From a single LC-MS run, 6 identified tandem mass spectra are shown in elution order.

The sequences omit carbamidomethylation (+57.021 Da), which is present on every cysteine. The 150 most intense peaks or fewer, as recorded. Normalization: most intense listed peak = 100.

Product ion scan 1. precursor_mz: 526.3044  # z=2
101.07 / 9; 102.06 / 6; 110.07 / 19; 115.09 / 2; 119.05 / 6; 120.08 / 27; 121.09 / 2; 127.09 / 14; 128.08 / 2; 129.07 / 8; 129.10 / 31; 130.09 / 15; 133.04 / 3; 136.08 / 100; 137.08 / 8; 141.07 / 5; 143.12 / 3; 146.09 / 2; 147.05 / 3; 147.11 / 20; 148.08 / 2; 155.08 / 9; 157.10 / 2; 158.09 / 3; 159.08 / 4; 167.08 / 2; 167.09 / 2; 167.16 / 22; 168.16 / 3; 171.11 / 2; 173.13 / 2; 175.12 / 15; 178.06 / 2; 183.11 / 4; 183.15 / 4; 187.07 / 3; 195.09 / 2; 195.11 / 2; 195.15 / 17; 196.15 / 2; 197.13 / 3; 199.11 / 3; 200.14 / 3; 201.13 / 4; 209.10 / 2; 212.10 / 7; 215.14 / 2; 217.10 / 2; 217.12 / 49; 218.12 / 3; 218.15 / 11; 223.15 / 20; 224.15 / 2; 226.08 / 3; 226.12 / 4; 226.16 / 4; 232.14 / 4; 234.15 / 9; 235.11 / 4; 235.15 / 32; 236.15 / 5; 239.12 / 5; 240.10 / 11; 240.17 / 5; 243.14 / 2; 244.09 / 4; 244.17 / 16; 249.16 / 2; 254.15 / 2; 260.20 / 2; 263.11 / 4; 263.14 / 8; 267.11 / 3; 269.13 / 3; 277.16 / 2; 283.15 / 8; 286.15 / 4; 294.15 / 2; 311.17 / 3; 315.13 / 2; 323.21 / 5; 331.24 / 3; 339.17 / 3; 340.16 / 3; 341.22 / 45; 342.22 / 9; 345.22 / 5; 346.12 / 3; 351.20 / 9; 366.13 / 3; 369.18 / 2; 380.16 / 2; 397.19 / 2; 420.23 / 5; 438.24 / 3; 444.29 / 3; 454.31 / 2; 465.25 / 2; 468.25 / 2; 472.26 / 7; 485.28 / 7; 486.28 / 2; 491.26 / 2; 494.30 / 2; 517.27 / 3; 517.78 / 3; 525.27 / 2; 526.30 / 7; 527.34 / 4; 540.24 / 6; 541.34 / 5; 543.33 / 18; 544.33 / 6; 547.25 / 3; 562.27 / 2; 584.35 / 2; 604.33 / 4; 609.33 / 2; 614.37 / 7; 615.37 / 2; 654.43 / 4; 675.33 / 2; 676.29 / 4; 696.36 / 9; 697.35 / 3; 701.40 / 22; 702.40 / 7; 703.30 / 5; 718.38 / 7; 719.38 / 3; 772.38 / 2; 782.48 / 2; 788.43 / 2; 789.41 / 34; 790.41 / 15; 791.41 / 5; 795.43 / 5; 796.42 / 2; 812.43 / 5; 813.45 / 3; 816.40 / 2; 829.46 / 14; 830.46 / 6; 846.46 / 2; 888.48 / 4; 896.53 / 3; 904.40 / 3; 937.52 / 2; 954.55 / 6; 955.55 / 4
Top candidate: GPNQISLPPK at M+1 (near certain, 99%)
Mods: none
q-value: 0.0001
Species: Candida albicans
Peak annotations: y3 (341.22); y1-H2O (129.10); y1 (147.11); y2 (244.17); y1-NH3 (130.09); a2 (127.09); imm(Q) (101.07); b2 (155.08); y3 iso1 (342.22); y5 (541.34); y3-H2O (323.21); y6 (654.43); y2-H2O (226.16); b3 (269.13); y8 (896.53); b4 (397.19); y4 (454.31); b4-NH3 (380.16); y7 (782.48)

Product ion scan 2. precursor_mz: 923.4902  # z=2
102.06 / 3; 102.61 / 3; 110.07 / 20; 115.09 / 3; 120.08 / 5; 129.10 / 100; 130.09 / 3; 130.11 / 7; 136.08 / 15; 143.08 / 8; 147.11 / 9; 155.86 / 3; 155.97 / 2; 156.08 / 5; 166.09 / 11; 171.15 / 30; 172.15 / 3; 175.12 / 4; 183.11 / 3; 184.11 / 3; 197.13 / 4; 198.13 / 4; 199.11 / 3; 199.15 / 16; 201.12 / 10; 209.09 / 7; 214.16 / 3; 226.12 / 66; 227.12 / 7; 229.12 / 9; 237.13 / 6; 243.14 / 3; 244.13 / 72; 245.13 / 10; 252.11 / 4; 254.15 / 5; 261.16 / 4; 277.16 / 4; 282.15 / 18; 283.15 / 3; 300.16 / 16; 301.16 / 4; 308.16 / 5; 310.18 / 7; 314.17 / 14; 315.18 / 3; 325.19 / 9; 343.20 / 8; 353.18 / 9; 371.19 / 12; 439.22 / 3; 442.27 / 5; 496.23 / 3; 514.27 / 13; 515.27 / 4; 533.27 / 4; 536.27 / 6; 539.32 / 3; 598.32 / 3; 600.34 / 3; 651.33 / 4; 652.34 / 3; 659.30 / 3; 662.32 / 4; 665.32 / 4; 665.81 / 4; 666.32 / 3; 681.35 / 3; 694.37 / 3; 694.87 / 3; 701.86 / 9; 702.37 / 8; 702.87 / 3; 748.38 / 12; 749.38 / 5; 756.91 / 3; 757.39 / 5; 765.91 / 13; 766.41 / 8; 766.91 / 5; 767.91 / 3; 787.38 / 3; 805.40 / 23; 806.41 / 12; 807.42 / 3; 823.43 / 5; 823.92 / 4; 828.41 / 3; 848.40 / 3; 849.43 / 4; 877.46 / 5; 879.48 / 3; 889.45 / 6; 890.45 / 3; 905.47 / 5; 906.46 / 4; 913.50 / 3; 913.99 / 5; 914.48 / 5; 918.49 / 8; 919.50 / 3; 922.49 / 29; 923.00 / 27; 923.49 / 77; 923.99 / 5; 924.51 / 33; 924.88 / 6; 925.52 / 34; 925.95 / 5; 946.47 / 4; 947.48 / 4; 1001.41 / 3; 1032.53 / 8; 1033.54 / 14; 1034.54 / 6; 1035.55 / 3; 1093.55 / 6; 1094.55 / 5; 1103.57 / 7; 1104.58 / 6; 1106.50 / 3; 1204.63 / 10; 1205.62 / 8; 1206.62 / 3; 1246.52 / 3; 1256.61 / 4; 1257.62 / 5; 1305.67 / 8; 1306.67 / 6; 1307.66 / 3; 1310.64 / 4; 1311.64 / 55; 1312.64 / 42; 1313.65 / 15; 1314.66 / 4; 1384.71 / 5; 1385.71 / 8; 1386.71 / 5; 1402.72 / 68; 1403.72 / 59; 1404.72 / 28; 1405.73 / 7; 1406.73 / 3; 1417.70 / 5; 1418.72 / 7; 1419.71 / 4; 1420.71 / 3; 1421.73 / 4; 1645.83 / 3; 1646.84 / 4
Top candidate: VVDKPTTANIGPHGFYK at M+2 (very likely, 90%)
Mods: none
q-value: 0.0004
Species: Candida albicans
Peak annotations: y1-H2O (129.10); y13 (1402.72); y13 iso1 (1403.72); a2 (171.15); y13 iso2 (1404.72); y7 (805.40); imm(H) (110.07); internal PTT-H2O (282.15); b2 (199.15); internal PTT (300.16); imm(Y) (136.08); b3 (314.17); y4 (514.27); y14^2 (765.91); y6 (748.38); y7 iso1 (806.41); internal PTTA (371.19); y13^2 (701.86); y1 (147.11); y13-NH3 (1385.71); y14^2 iso1 (766.41); y9 (1032.53); y12 (1305.67); internal VDK (343.20); y8 (918.49); y13^2 iso1 (702.37); y10 (1103.57); y1-H2O iso1 (130.11); y2 (310.18); y13 iso3 (1405.73); y10 iso1 (1104.58); y12 iso1 (1306.67); imm(F) (120.08); y14^2 iso2 (766.91); y6 iso1 (749.38); b4 (442.27); y13-H2O (1384.71); precursor-NH3^2 (913.99); y15^2 (823.43); y13-NH3 iso1 (1386.71); y5 (651.33); y15^2 iso1 (823.92); internal PTT iso1 (301.16); y4 iso1 (515.27); b16^2 (849.43); y15 iso1 (1646.84); internal PTT-H2O iso1 (283.15); y1-NH3 (130.09); y7 iso2 (807.42); y13^2 iso2 (702.87); y5 iso1 (652.34); a2 iso1 (172.15); b3 iso1 (315.18); b5 (539.32); y15 (1645.83); internal PTTANI (598.32); b14^2 iso1 (694.87); b14^2 (694.37); y14-H2O^2 (756.91); precursor-H2O^2 (913.50)

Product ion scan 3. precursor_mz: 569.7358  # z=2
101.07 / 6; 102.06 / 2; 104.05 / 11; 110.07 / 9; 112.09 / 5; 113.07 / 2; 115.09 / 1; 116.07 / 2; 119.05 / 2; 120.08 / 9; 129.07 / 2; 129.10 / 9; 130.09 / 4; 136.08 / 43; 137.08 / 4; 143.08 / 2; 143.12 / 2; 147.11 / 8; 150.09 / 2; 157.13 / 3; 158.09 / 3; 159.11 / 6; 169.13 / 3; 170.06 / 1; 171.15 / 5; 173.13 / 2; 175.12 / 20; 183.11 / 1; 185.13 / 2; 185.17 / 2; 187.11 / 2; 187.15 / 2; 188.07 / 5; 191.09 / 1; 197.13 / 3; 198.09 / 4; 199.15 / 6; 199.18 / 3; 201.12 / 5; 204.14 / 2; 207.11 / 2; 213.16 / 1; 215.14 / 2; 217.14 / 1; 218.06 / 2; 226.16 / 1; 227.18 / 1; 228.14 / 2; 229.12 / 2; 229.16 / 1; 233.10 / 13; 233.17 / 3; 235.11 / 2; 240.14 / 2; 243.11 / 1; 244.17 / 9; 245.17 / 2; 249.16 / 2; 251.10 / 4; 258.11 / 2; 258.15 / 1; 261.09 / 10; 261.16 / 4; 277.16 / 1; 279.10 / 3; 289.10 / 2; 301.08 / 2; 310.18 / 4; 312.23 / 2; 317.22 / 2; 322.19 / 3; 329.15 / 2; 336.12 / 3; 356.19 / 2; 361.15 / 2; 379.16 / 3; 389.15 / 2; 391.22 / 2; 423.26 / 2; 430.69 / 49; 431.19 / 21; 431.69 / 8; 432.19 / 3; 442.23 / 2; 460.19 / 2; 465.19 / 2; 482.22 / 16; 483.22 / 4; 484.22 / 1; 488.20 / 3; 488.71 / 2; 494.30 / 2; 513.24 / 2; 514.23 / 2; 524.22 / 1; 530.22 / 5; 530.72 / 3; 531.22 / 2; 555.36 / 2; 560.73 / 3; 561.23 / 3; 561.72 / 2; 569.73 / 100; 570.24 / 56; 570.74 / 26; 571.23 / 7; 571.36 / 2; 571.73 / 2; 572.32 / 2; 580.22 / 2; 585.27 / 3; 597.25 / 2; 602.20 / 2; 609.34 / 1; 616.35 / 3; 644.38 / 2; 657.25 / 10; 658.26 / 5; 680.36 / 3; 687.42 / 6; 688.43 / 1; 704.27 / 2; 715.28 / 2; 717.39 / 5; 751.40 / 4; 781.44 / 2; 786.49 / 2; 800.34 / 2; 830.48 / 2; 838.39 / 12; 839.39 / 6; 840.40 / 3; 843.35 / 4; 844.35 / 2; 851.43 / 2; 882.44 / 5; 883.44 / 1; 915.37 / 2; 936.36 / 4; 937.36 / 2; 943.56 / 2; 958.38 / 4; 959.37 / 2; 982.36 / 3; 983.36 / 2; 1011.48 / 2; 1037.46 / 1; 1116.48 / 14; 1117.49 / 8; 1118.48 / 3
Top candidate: YDGALDCFR with a sodium ion in place of a proton (+21.982 Da); the site is not settled (very likely, 90%)
Species: Candida albicans
Peak annotations: precursor^2 (569.73); precursor^2 iso1 (570.24); imm(Y) (136.08); precursor^2 iso2 (570.74); y1 (175.12); y3 (482.22); y7 (838.39); b6 (657.25); imm(F) (120.08); precursor^2 iso3 (571.23); y7 iso1 (839.39); imm(R-NH3) (112.09); b6 iso1 (658.26); y8-NH3 (958.38); y3 iso1 (483.22); imm(Y) iso1 (137.08); internal D(+21.98)GAL (379.16); y1-NH3 (158.09); precursor-NH3^2 (561.23); precursor-H2O^2 (560.73); y8^2 (488.20); y2 (322.19); y7 iso2 (840.40); y8-NH3 iso1 (959.37); precursor-NH3^2 iso1 (561.72); b2 (301.08); internal ALDC (460.19); y4 (597.25); y4-NH3 (580.22); internal LDC (389.15); y8^2 iso1 (488.71); y3-NH3 (465.19)

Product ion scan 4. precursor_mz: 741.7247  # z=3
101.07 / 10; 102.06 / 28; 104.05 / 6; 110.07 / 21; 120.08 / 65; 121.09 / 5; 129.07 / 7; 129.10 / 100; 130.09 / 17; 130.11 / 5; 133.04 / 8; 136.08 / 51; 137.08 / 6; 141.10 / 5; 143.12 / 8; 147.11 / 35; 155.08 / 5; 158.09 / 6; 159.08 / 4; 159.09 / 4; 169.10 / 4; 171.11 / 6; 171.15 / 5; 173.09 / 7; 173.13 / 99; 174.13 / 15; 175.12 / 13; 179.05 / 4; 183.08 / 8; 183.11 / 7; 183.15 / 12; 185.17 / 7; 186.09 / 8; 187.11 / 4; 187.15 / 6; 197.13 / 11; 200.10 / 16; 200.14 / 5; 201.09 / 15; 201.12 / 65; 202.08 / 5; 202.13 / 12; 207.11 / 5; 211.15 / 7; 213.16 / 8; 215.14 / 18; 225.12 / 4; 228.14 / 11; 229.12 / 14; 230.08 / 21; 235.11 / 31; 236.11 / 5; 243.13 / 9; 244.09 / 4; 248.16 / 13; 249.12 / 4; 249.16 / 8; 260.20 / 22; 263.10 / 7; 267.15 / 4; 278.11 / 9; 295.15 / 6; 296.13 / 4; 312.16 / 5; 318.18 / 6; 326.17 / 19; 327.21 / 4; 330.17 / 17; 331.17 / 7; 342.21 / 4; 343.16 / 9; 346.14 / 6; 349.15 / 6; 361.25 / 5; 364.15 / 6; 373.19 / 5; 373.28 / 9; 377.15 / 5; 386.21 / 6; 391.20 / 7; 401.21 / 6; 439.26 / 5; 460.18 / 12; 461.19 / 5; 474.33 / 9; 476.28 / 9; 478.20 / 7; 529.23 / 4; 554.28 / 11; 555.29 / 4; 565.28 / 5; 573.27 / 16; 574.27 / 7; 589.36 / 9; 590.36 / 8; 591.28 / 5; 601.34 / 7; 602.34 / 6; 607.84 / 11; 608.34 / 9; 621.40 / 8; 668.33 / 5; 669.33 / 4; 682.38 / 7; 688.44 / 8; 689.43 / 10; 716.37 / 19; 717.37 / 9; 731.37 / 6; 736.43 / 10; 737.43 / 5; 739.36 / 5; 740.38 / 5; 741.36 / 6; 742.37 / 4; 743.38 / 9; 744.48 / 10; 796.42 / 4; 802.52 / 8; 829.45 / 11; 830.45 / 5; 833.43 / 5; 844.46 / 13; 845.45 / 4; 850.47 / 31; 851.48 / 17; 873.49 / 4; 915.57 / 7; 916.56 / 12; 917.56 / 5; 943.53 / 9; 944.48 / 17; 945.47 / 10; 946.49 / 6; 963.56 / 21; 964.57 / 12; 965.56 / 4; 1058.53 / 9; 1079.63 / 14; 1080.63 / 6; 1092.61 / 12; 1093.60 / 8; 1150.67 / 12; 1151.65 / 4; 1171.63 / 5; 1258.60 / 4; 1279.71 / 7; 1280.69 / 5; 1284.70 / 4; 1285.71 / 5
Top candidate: DFKPIDIDNAEINDFTILK at M+2 (near certain, 99%)
Mods: none
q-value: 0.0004
Species: Candida albicans
Peak annotations: y1-H2O (129.10); imm(F) (120.08); y1 (147.11); a2 (235.11); y7 (850.47); imm(E) (102.06); y2 (260.20); y8 (963.56); b6 (716.37); internal PID (326.17); y1-NH3 (130.09); b8 (944.48); y7 iso1 (851.48); y9 (1092.61); y8 iso1 (964.57); b7 (829.45); internal PIDID (554.28); y6 (736.43); b6 iso1 (717.37); y3 (373.28); b13^2 (743.38); b9 (1058.53); internal IDN (343.16); y4 (474.33); y5 (621.40); b5 (601.34); b3 (391.20); b2 (263.10); internal NDFT (478.20); internal DFT-H2O (346.14); internal DFT (364.15); y3^2 (187.15); internal PIDI (439.26); imm(F) iso1 (121.09); internal PIDIDN (668.33); b3-H2O (373.19); b10^2 (565.28); internal NDF (377.15); y1-H2O iso1 (130.11); a2 iso1 (236.11); internal PIDID iso1 (555.29); b11 (1258.60); internal PIDIDN iso1 (669.33); internal IDI (342.21)

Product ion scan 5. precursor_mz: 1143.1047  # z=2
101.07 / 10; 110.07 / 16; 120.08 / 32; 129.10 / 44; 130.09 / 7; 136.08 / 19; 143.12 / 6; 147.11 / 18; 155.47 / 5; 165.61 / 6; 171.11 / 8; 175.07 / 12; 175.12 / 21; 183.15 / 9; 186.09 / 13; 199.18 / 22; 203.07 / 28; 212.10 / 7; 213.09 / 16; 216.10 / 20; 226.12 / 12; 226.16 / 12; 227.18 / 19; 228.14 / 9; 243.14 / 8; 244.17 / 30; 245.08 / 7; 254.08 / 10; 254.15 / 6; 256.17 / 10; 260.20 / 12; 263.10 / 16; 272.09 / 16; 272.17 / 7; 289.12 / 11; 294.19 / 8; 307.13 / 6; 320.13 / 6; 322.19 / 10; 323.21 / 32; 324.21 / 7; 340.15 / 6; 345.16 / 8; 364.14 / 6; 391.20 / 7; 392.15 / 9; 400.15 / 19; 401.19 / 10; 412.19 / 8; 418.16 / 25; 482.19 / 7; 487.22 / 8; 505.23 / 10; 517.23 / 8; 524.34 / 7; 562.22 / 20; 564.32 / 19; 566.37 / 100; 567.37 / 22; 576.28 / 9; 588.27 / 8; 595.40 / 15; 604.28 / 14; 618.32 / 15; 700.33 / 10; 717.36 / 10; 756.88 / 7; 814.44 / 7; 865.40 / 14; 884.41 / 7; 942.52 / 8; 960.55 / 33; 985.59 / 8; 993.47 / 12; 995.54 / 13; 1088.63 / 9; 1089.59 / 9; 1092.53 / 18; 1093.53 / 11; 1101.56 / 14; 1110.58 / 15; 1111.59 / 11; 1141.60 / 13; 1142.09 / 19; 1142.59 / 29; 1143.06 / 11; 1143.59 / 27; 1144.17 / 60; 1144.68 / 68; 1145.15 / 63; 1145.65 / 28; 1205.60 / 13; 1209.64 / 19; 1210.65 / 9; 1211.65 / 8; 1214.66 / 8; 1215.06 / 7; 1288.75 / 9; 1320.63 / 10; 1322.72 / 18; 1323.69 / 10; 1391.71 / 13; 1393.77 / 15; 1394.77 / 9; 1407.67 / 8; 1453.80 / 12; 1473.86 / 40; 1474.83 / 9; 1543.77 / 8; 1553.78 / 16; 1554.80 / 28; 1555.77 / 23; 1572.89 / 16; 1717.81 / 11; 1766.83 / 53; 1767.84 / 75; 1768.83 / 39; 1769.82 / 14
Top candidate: IIFDELCALVDSNVEPPKPK at M+1 (near certain, 99%)
Mods: only the fixed ones
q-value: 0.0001
Peak annotations: y5 (566.37); y1-H2O (129.10); imm(F) (120.08); internal PPK (323.21); y2 (244.17); precursor^2 (1142.59); y14 iso1 (1554.80); a2 (199.18); y5 iso1 (567.37); b2 (227.18); y11 (1209.64); y1 (147.11); y12 (1322.72); y14 (1553.78); b5 (618.32); y10 (1110.58); y13 (1393.77); y9 (995.54); y2-H2O (226.16); internal IFDE (505.23); internal FDE (392.15); y13 iso1 (1394.77); y11 iso1 (1210.65); internal LCA (345.16); y11 iso2 (1211.65); internal PPK iso1 (324.21); y1-NH3 (130.09)

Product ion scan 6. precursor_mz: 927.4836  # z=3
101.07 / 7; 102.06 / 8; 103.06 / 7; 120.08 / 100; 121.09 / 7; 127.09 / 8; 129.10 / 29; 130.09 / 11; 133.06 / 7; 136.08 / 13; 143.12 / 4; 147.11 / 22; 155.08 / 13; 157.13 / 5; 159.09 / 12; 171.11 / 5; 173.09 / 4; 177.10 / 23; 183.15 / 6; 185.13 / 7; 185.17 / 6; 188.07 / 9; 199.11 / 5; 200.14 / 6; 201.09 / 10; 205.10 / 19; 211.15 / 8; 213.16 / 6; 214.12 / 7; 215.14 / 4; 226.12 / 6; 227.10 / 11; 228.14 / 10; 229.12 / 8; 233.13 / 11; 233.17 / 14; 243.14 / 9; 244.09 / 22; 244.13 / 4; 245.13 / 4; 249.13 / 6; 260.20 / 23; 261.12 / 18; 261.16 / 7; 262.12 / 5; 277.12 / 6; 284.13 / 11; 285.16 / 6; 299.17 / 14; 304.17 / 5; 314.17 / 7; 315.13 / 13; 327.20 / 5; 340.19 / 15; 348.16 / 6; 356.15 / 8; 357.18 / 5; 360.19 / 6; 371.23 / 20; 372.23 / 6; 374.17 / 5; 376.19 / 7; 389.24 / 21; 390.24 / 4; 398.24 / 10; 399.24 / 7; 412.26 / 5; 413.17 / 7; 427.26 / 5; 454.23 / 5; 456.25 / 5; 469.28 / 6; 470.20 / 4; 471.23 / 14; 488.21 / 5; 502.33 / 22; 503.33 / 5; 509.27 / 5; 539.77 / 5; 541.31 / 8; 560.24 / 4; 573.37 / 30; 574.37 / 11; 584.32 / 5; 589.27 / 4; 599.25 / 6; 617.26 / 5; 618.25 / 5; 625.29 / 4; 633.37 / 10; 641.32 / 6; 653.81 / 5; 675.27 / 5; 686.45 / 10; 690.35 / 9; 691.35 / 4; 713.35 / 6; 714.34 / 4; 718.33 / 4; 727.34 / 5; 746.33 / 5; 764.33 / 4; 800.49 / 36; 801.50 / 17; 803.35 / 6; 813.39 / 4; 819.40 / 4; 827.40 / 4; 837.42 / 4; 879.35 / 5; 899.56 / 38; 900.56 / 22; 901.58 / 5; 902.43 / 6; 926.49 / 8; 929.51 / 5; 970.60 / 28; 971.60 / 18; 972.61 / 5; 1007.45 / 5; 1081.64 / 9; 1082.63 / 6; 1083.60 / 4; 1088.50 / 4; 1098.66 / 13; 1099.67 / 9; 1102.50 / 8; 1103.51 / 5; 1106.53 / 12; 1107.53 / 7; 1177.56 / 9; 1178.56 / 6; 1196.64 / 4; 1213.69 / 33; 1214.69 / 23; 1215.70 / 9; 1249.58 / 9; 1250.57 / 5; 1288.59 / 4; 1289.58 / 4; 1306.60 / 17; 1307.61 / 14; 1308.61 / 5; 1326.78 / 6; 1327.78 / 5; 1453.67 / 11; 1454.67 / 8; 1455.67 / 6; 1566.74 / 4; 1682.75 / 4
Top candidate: GFGPEEFDKVAEFIDQAVNIAIELK at M+1 (near certain, 99%)
Mods: none
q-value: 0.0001
Peak annotations: imm(F) (120.08); y8 (899.56); y7 (800.49); y11 (1213.69); y5 (573.37); y1-H2O (129.10); y9 (970.60); a2 (177.10); y2 (260.20); y11 iso1 (1214.69); y1 (147.11); y4 (502.33); y8 iso1 (900.56); internal DQ (244.09); y3 (389.24); y3-H2O (371.23); b2 (205.10); y9 iso1 (971.60); y7 iso1 (801.50); b12 (1306.60); b12 iso1 (1307.61); internal QAV (299.17); internal GP (155.08); internal DQA (315.13); y10 (1098.66); b10 (1106.53); b13 (1453.67); y1-NH3 (130.09); internal GPE (284.13); internal PE (227.10); y5 iso1 (574.37); internal AVNI (398.24); internal NI (228.14); internal AE (201.09); y6 (686.45); b11 (1177.56); y10 iso1 (1099.67); y11 iso2 (1215.70); y10-NH3 (1081.64); internal IE (243.14); b13 iso1 (1454.67); internal ID (229.12); internal GP-CO (127.09); imm(E) (102.06); internal PEE (356.15); internal GPEE (413.17); imm(F) iso1 (121.09); internal FID (376.19); internal AIE (314.17); internal IA (185.13); b10 iso1 (1107.53); imm(Q) (101.07); internal VN (214.12); internal EF (277.12); internal EF-CO (249.13); y3-H2O iso1 (372.23); internal AVN (285.16); y12 (1326.78); internal AEF (348.16); b13 iso2 (1455.67); b6-H2O (599.25); internal NI-CO (200.14); b9 (1007.45); b3 (262.12); y4 iso1 (503.33); y12 iso1 (1327.78); internal NIAI (412.26); y9 iso2 (972.61); b7-H2O (746.33); b6 (617.26); b12 iso2 (1308.61); internal VA (171.11); b12^2 (653.81); b13^2 (727.34); b8 (879.35); internal IA-CO (157.13); internal VNI (327.20); b5 (488.21); internal PE-CO (199.11); internal IAIE (427.26); internal DK (244.13); y3 iso1 (390.24); internal VA-CO (143.12); b10-H2O (1088.50); b7 (764.33); b5-H2O (470.20); internal AE-CO (173.09); internal IE-CO (215.14); b12-H2O (1288.59); b13-H2O^2 (718.33); b14 (1566.74); b12-H2O iso1 (1289.58)

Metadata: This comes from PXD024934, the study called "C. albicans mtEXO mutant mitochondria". The biological source of the sample is Candida albicans. Experimental condition: material: isolated mitochondria; extract: FASP trypsin digest. The digest was prepared with trypsin. Mass spectrometer: LTQ Orbitrap Elite. Fragmentation method: HCD.